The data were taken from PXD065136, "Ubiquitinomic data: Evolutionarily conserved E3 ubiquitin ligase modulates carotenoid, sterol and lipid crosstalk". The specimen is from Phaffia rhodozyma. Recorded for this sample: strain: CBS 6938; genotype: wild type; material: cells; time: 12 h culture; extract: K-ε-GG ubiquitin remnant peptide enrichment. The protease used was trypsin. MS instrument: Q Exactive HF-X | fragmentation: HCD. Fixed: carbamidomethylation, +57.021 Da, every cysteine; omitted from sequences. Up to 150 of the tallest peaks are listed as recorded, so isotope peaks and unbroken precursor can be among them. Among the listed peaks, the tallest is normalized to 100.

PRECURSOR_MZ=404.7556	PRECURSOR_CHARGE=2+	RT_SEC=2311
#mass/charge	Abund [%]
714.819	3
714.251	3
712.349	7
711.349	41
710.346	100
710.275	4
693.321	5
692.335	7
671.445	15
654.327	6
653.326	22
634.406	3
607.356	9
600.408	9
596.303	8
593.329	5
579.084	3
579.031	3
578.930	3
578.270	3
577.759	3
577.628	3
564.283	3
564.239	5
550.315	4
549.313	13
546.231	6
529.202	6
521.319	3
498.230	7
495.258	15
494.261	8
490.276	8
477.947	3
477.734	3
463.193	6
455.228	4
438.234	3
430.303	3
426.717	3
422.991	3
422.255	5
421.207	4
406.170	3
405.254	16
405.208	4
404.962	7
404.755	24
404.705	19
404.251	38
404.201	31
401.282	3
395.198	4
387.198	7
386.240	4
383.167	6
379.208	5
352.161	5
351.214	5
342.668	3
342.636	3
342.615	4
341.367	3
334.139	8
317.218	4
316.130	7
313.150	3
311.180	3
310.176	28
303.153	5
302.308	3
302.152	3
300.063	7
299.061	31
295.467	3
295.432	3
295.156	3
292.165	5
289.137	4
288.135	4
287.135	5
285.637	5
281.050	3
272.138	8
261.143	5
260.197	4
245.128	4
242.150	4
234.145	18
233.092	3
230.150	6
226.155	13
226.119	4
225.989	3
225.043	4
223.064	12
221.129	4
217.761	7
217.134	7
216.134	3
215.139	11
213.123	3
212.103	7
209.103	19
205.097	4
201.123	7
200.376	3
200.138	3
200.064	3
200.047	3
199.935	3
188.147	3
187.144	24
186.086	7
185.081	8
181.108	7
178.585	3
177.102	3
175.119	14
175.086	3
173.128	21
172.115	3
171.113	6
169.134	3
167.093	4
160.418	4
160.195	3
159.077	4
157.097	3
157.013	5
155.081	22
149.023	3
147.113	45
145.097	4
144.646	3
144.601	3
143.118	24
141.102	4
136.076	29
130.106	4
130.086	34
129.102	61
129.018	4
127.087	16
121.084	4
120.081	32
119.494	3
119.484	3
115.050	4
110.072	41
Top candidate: HAGLLGLK, almost certain
Calculated monoisotopic mass: 807.4967 Da; Mass error: -0.0 ppm; Bond coverage: 6 of 7; Precursor neutral mass: 807.497 Da; Order not fixed by the main ion series: G3-L4
Marked peaks: immonium H at 110.07 | y1-H2O+ at 129.10 | y1-NH3+ at 130.09 | y1-H2O+ 13C at 130.11 | y1+ at 147.11 | a2+ at 181.11 | b2+ at 209.10 | y2+ at 260.20 | y3+ at 317.22 | a4+ at 351.21 | b4+ at 379.21 | precursor++ at 404.76 | precursor++ 13C at 405.25 | y4+ at 430.30 | a6+ at 521.32 | b6+ at 549.31 | b6+ 13C at 550.32 | y6+ at 600.41 | y7+ at 671.45